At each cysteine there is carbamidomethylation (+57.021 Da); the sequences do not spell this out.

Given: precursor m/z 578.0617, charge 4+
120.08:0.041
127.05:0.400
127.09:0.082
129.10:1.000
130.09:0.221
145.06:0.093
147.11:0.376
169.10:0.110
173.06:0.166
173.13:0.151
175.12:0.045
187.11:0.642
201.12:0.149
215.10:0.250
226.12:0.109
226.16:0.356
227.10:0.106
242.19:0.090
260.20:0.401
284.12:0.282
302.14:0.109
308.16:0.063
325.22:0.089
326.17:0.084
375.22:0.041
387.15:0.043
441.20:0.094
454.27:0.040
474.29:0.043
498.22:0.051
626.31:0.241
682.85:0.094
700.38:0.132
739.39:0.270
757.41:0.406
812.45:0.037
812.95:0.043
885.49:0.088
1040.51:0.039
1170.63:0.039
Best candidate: GDVDVSLPKVEGDLKGPEVDIK (confidence 0.99)
Monoisotopic mass: 2308.2162 Da
Error: +0.6 ppm
Backbone bonds with an ion: 11 of 21
Protein: Neuroblast differentiation-associated protein AHNAK (AHNAK, Q09666)
Ions assigned:
120.08:0.041 unknown
127.05:0.400 unknown
127.09:0.082 unknown
129.10:1.000 y1-H2O
130.09:0.221 y1-NH3
145.06:0.093 a2
147.11:0.376 y1
169.10:0.110 unknown
173.06:0.166 b2
173.13:0.151 unknown
175.12:0.045 unknown
187.11:0.642 unknown
201.12:0.149 unknown
215.10:0.250 unknown
226.12:0.109 unknown
226.16:0.356 unknown
227.10:0.106 unknown
242.19:0.090 y2-H2O
260.20:0.401 y2
284.12:0.282 int. GPE
302.14:0.109 int. DVS
308.16:0.063 unknown
325.22:0.089 int. PKV
326.17:0.084 int. PEV
375.22:0.041 y3
387.15:0.043 b4
441.20:0.094 int. PEVD
454.27:0.040 int. PKVE
474.29:0.043 y4
498.22:0.051 unknown
626.31:0.241 int. PKVEGD
682.85:0.094 unknown
700.38:0.132 y6
739.39:0.270 y7-H2O
757.41:0.406 y7
812.45:0.037 y15 2+
812.95:0.043 y15 2+ isotope
885.49:0.088 y8
1040.51:0.039 unknown
1170.63:0.039 y11

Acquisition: Source organism: Homo sapiens. Experimental condition: strain: primary human umbilical vein endothelial cells (HUVEC); material: cells; extract: nuclear protein fraction; treatment: untreated control; method: Q Exactive, data-dependent label-free. The peptides result from digestion with trypsin. Fragmentation was carried out by HCD.